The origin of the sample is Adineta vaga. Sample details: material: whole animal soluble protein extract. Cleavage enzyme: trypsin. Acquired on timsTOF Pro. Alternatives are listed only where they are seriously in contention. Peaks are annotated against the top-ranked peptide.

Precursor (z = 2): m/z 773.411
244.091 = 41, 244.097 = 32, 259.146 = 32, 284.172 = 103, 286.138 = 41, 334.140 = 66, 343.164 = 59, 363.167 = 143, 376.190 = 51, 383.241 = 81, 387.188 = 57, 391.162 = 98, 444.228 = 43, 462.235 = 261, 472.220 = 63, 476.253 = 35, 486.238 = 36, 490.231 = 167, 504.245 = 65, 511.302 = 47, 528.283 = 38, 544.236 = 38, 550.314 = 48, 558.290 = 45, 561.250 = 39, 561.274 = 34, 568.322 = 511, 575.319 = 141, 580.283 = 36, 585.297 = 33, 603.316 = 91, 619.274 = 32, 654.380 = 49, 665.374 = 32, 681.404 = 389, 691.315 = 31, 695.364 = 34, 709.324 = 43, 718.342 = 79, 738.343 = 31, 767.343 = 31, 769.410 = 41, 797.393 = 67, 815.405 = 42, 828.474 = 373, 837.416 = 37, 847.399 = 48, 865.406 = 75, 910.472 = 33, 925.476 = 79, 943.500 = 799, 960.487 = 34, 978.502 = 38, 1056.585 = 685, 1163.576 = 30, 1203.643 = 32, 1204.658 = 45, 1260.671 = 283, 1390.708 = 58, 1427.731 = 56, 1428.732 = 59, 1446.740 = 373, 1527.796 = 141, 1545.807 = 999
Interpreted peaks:
| m/z | ion |
|---|---|
| 284.172 | y2+ |
| 383.241 | y3+ |
| 511.302 | y4+ |
| 568.322 | y5+ |
| 681.404 | y6+ |
| 828.474 | y7+ |
| 943.500 | y8+ |
| 1056.585 | y9+ |
| 1203.643 | y10+ |
| 1260.671 | y11+ |
| 695.364 | y12++ |
| 1446.740 | y13+ |
| 286.138 | b3+ |
| 343.164 | b4+ |
| 490.231 | b5+ |
| 603.316 | b6+ |
| 718.342 | b7+ |
| 865.406 | b8+ |
| 978.502 | b9+ |
| 1163.576 | b11+ |
| 1428.732 | y13-H2O+ |
| 472.220 | b5-H2O+ |
| 847.399 | b8-H2O+ |
| 960.487 | b9-H2O+ |
| 462.235 | a5+ |
| 575.319 | a6+ |
| 837.416 | a8+ |
| 1545.807 | precursor+ |
| 244.091 | int GEG |
| 334.140 | int EGF |
| 376.190 | int FID |
| 391.162 | int GEGF |
Match: VGEGFIDFIGQVHK
Posterior probability: 99%
Competing matches: none found
Calculated mass: 1544.7987 Da; Bonds covered: 12 of 13; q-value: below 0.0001; Precursor neutral mass: 1544.807 Da; Order taken from the database: H13-K14